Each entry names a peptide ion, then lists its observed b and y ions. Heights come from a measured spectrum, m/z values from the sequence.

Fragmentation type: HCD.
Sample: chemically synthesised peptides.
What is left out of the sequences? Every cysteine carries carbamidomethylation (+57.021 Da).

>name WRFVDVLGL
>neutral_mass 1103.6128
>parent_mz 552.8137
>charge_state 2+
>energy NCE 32
mz	norm. int.	Annotation
132.1019	34.0	y1
189.1234	64.0	y2
302.2074	7.0	y3
343.1877	3.0	b2
352.6794	5.0	b5(2+)
402.2136	2.0	b6(2+)
490.2561	2.0	b3
589.3245	4.0	b4
704.3515	100.0	b5
803.4199	97.0	b6
916.5040	63.0	b7
973.5254	32.0	b8

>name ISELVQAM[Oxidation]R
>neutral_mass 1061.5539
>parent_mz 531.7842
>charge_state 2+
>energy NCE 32
mz	norm. int.	Annotation
175.1190	12.0	y1
201.1234	47.0	b2
310.6629	5.0	y5(2+)
322.1544	8.0	y2
330.1660	67.0	b3
367.2049	3.0	y6(2+)
393.1915	37.0	y3
443.2500	14.0	b4
521.2501	93.0	y4
620.3185	100.0	y5
733.4025	58.0	y6
862.4451	63.0	y7
949.4772	91.0	y8

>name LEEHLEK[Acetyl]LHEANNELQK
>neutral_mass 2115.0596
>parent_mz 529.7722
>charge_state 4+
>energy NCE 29
mz	norm. int.	Annotation
147.1128	29.0	y1
243.1339	21.0	b2
259.1526	2.0	y4(2+)
275.1714	13.0	y2
388.2554	46.0	y3
391.2084	5.0	b9(3+)
434.2226	8.0	b10(3+)
457.9016	3.0	b11(3+)
495.9159	3.0	b12(3+)
509.2354	12.0	b4
517.2980	11.0	y4
533.9302	2.0	b13(3+)
536.6178	2.0	y13(3+)
541.7649	9.0	y9(2+)
576.9445	11.0	b14(3+)
582.3041	33.0	y14(3+)
586.3090	7.0	b9(2+)
622.3195	10.0	b5
625.3183	39.0	y15(3+)
631.3409	8.0	y5
650.8303	12.0	b10(2+)
657.3253	26.0	b16(3+)
668.3325	100.0	y16(3+)
683.3597	10.0	y11(2+)
686.3488	18.0	b11(2+)
743.3702	45.0	b12(2+)
745.3839	11.0	y6
747.8810	22.0	y12(2+)
800.3917	55.0	b13(2+)
804.4230	36.0	y13(2+)
816.4210	12.0	y7
864.9130	27.0	b14(2+)
872.9525	7.0	y14(2+)
921.4677	11.0	b7
945.4636	12.0	y8
1034.5516	5.0	b8
1082.5225	3.0	y9

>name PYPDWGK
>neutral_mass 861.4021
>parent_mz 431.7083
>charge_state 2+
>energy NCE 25
mz	norm. int.	Annotation
147.1128	2.0	y1
204.1343	2.0	y2
261.1234	25.0	b2
301.6503	4.0	y5(2+)
383.1819	2.0	y6(2+)
390.2136	19.0	y3
473.2031	2.0	b4
505.2405	3.0	y4
602.2933	100.0	y5
765.3566	14.0	y6

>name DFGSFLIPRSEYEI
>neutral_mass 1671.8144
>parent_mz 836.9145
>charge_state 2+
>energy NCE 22
mz	norm. int.	Annotation
132.1019	1.0	y1
261.1445	2.0	y2
263.1026	5.0	b2
320.1241	6.0	b3
407.1561	8.0	b4
424.2078	3.0	y3
554.2245	7.0	b5
667.3086	32.0	b6
771.3672	6.0	b13(2+)
780.3926	36.0	b7
893.4363	100.0	y7
1006.5204	30.0	y8
1119.6045	18.0	y9
1249.6212	4.0	b11
1266.6729	9.0	y10
1353.7048	2.0	y11
1410.7263	3.0	y12
1412.6844	6.0	b12
1541.7271	2.0	b13

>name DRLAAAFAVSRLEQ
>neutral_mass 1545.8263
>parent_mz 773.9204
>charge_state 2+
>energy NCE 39
mz	norm. int.	Annotation
147.0764	44.3	y1
272.1353	50.8	b2
276.1190	6.6	y2
373.2032	6.6	b7(2+)
385.2194	6.6	b3
389.2031	4.9	y3
408.7218	11.5	b8(2+)
456.2565	9.8	b4
458.2560	3.3	b9(2+)
501.7720	1.6	b10(2+)
527.2936	8.2	b5
545.3042	8.2	y4
579.8226	32.8	b11(2+)
598.3307	24.6	b6
632.3362	18.0	y5
636.3646	6.6	b12(2+)
700.8859	29.5	b13(2+)
716.4070	100.0	y13(2+)
731.4046	14.8	y6
745.3992	32.8	b7
802.4418	29.5	y7
816.4363	57.4	b8
915.5047	18.0	b9
949.5101	29.5	y8
1002.5367	8.2	b10
1020.5472	34.4	y9
1091.5844	31.2	y10
1162.6215	32.8	y11
1275.7056	19.7	y12

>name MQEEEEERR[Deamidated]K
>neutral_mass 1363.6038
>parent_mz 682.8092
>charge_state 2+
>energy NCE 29
mz	norm. int.	Annotation
147.1128	51.0	y1
260.1064	100.0	b2
304.1979	4.0	y2
389.1489	37.0	b3
460.2990	14.0	y3
488.7383	4.0	y7(2+)
518.1915	14.0	b4
553.2596	31.0	y8(2+)
589.3416	14.0	y4
617.2889	38.0	y9(2+)
647.2341	3.0	b5
718.3842	19.0	y5
776.2767	4.0	b6
847.4268	37.0	y6
976.4694	38.0	y7
1061.4204	7.0	b8
1105.5120	76.0	y8
1218.5055	4.0	b9

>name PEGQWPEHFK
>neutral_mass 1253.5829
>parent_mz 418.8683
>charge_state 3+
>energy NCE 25
mz	norm. int.	Annotation
147.1128	5.0	y1
216.1237	3.0	y3(2+)
227.1026	18.0	b2
284.1241	8.0	b3
294.1812	11.0	y2
329.1714	37.0	y5(2+)
412.1827	50.0	b4
422.2110	4.0	y6(2+)
431.2401	20.0	y3
481.2118	4.0	b8(2+)
514.7510	6.0	y8(2+)
560.2827	19.0	y4
579.2723	6.0	y9(2+)
598.2620	14.0	b5
657.3355	100.0	y5
824.3574	2.0	b7
843.4148	7.0	y6

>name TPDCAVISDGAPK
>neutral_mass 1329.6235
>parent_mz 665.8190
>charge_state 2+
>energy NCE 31
mz	norm. int.	Annotation
147.1128	6.0	y1
199.1077	21.0	b2
244.1656	100.0	y2
314.1347	22.0	b3
315.2027	6.0	y3
372.2242	36.0	y4
474.1653	16.0	b4
487.2511	10.0	y5
509.2553	3.0	y10(2+)
545.2025	19.0	b5
574.2831	48.0	y6
615.2952	97.0	y12(2+)
644.2708	25.0	b6
687.3672	76.0	y7
757.3549	11.0	b7
786.4356	53.0	y8
844.3869	1.0	b8
857.4727	44.0	y9
959.4139	7.0	b9
1016.4354	2.0	b10
1017.5034	35.0	y10
1087.4724	8.0	b11
1132.5303	52.0	y11
1229.5830	5.0	y12

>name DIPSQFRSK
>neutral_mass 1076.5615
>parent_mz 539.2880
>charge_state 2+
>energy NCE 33
mz	norm. int.	Annotation
147.1128	4.0	y1
229.1183	4.0	b2
234.1448	1.0	y2
376.7061	3.0	y6(2+)
390.2459	2.0	y3
425.2325	100.0	y7(2+)
481.7745	2.0	y8(2+)
537.3143	7.0	y4
665.3729	12.0	y5
752.4050	30.0	y6
849.4577	63.0	y7

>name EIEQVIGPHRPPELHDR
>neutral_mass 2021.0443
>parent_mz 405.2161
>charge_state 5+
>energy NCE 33
mz	norm. int.	Annotation
175.1190	61.0	y1
214.1060	11.0	y3(2+)
243.1339	8.0	b2
270.6481	10.0	y4(2+)
290.1459	14.0	y2
372.1765	6.0	b3
383.6957	6.0	y6(2+)
386.2039	53.0	y9(3+)
418.5548	45.0	y10(3+)
419.5630	2.0	b11(3+)
427.2048	22.0	y3
432.2221	22.0	y7(2+)
437.5619	78.0	y11(3+)
475.2566	16.0	y12(3+)
500.2351	7.0	b4
502.2640	4.0	b9(2+)
510.2727	40.0	y8(2+)
540.2889	20.0	y4
578.8021	100.0	y9(2+)
580.3146	2.0	b10(2+)
599.3035	3.0	b5
627.3286	24.0	y10(2+)
655.8392	70.0	y11(2+)
669.3315	6.0	y5
712.3876	10.0	b6
766.3842	9.0	y6
863.4370	27.0	y7